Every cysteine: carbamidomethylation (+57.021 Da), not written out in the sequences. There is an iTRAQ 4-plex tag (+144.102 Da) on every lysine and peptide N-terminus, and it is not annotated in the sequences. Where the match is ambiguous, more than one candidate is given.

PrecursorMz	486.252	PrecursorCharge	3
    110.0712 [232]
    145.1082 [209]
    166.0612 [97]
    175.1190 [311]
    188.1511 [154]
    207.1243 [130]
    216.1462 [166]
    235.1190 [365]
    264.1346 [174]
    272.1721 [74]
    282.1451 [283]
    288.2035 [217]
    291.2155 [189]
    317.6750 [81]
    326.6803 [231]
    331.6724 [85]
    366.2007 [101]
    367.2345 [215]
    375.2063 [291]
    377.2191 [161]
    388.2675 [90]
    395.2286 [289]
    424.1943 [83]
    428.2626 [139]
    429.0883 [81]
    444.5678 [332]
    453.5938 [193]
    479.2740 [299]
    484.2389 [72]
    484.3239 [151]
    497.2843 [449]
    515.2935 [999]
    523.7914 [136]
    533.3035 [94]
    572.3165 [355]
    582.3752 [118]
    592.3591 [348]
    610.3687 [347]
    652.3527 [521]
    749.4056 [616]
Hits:
- APPSLPHSAS(+79.97)LR | 0.90
- APPSLPHS(+79.97)ASLR | 0.05
Same sequence; the site is what is uncertain.
Chemical formula: C58[13C]3H102N18[15N]O20P; Share of listed intensity explained: 81%; From protein: Ras GTPase-activating protein nGAP (RASAL2, Q9UJF2); Position in protein: 884-895; Order taken from the database: P2-S4, P6-S10
Interpreted peaks, taking the likeliest candidate: y1 +R 175.1190, y2 +L 288.2035, y7++ 424.1943, b1 +A 216.1462, b4 +PPS 497.2843, b5 +L 610.3687, y4-H3PO4 428.2626, y5-H3PO4 515.2935, y6-H3PO4 652.3527, y6-H3PO4++ 326.6803, y7-H3PO4 749.4056, y7-H3PO4++ 375.2063, y10-H3PO4++ 523.7914, y11-H3PO4++ 572.3165, b4-H2O 479.2740, b5-H2O 592.3591, a1 188.1511, a5 582.3752, precursor-H3PO4+++ 453.5938, int(PH-CO) 207.1243, int(PH) 235.1190, int(PPS-H2O) 264.1346, int(PPS) 282.1451, int(PPSL) 395.2286, Imm-H 110.0712, whole tag 145.1082

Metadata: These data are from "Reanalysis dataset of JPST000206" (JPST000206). Sample organism: Homo sapiens. Conditions of this sample: strain: HCT116; material: cells; extract: IMAC phosphopeptide enrichment; itraq mix: metastatic clone (116, 117) and non-metastatic parent clone (114, 115). Cleaved with trypsin. The instrument used was LTQ Orbitrap Velos.